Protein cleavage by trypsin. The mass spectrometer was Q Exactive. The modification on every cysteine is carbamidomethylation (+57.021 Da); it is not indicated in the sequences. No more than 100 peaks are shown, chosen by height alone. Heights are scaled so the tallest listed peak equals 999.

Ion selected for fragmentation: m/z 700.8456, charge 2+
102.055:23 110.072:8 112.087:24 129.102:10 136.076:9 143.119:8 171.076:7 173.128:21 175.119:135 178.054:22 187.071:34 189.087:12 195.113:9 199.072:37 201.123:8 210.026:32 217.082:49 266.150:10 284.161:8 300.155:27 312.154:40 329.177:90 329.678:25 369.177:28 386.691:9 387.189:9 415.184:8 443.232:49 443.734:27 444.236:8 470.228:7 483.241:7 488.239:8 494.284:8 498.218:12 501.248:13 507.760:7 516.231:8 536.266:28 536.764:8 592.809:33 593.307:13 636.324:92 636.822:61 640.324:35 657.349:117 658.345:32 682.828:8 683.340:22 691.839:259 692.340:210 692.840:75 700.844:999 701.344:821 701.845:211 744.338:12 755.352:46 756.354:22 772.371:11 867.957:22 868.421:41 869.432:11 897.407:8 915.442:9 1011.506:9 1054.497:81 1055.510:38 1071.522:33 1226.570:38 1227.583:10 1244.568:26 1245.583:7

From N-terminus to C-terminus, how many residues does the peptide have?
11 residues.

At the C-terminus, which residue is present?
Arginine, R.

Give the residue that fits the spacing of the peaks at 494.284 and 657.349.
The spacing comes out at 163.065. That corresponds to tyrosine (Y), residue mass 163.063.

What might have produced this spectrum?
* ESIGELDYYRR [very high]

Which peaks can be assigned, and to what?
102.055  a1
112.087  immonium R-NH3
136.076  immonium Y
173.128  int SI-CO
175.119  y1
187.071  int GE
189.087  a2
199.072  b2-H2O
201.123  int SI
217.082  b2
300.155  int IGE
312.154  b3-H2O
369.177  b4-H2O
386.691  y5(2+)
387.189  b4
415.184  int GELD
443.232  y6(2+)
443.734  y6(2+) iso1
444.236  y6(2+) iso2
488.239  a5
494.284  y3
498.218  b5-H2O
507.760  y7(2+)
516.231  b5
536.266  y8(2+)
536.764  y8(2+) iso1
592.809  y9(2+)
593.307  y9(2+) iso1
636.324  y10(2+)
636.822  y10(2+) iso1
640.324  y4-NH3
657.349  y4
691.839  precursor-H2O(2+)
692.340  precursor-H2O(2+) iso1
692.840  precursor-H2O(2+) iso2
700.844  precursor(2+)
701.344  precursor(2+) iso1
701.845  precursor(2+) iso2
744.338  b7
755.352  y5-NH3
756.354  y5-NH3 iso1
772.371  y5
1054.497  y8-NH3
1071.522  y8
1226.570  b10
1227.583  b10 iso1

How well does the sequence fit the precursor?
Expected m/z 700.8439; deviation +2.5 ppm.

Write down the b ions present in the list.
b2, b4, b5, b7 and b10.

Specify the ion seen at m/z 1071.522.
Ion y8 is the peak at m/z 1071.522: the last 8 residues (GELDYYRR), charge 1+.

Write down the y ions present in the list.
y1, y3, y4, y5, y6, y7, y8, y9 and y10.